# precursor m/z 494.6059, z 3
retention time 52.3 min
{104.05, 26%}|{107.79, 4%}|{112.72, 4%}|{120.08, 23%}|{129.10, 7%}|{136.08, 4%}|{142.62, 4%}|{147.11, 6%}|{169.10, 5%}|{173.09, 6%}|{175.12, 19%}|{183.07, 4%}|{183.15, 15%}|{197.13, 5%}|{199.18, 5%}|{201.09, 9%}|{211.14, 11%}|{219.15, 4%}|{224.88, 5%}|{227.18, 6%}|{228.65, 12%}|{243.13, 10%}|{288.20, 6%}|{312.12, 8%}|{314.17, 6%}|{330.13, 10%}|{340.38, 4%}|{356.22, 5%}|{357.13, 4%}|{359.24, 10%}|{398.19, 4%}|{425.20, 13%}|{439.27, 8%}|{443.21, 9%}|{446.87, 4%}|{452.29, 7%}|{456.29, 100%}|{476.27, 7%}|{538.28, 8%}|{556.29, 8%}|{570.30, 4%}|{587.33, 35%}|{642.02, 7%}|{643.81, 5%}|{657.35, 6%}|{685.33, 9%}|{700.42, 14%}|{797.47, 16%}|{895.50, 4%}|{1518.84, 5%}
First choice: EAELLEPLMPAIR
Posterior probability: 0.99
Close rivals: n/a
Modified residues: none | Chemical formula: C66H112N16O20S | Calculated mass: 1480.7960 Da | Precursor mass error: -0.1 ppm | Bond coverage: 11 of 12 | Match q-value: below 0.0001 | Protein match: Coatomer subunit beta (COPB1, A0A8C0T686) | Protein positions: 129-141
Peak labels:
mz,ion
104.05,imm(M)
169.10,internal-PA
173.09,a2
175.12,y1
183.07,b2-H2O
183.15,internal-PL-CO
199.18,internal-LL-CO
201.09,b2
211.14,internal-PL
227.18,internal-LL
228.65,y4^2+
243.13,internal-EL
288.20,y2
312.12,b3-H2O
314.17,internal-AEL
330.13,b3
356.22,internal-ELL
359.24,y3
425.20,b4-H2O
439.27,y4-NH3
443.21,b4
456.29,y4
538.28,b5-H2O
556.29,b5
570.30,y5-NH3
587.33,y5
685.33,b6
700.42,y6
797.47,y7

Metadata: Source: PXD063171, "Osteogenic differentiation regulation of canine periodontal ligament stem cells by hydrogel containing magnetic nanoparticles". The biological material was derived from Canis lupus lupus. The sample: material: periodontal ligament stem cells. Proteins were proteolysed with trypsin. Spectra from Q Exactive.